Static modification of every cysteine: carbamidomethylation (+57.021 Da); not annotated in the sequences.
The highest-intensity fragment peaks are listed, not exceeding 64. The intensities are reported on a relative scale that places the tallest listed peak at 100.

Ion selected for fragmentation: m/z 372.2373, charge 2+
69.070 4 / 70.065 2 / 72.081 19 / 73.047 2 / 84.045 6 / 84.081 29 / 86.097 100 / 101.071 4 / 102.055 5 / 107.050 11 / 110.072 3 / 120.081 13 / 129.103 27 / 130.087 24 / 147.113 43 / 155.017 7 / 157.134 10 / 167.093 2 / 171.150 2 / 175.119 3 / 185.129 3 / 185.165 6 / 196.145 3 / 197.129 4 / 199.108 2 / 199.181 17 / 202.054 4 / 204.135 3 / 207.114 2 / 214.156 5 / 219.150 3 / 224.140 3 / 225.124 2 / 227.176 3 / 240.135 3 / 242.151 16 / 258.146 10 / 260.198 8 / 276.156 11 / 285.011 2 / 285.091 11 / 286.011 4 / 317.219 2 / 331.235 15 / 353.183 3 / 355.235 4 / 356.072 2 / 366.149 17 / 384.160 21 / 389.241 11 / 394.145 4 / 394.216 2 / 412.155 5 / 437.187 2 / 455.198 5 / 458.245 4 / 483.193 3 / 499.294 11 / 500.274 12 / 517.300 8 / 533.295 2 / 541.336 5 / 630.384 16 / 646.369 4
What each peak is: imm. K-NH3 (84.081), imm. L/I (86.097), y1-H2O (129.103), y1-NH3 (130.087), y1 (147.113), IA-CO internal (157.134), IA internal (185.129), a2 (199.181), b2 (227.176), y2 (260.198), y3 (331.235), y5-NH3 (500.274), y5 (517.300), y6 (630.384)
Candidates, best first:
1. LIAN[Deamidated]ALK (99%)
Molecular formula: C34H62N8O10 | Calculated mass: 742.4589 Da | Precursor neutral mass: 742.460 Da

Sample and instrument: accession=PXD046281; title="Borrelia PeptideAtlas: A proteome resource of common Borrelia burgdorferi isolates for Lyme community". Taxonomy: Borreliella burgdorferi. Experimental condition: run type: fraction series; strain: B31-5A4; extract: total proteome, high pH reversed-phase fractionation; fraction: fraction 13.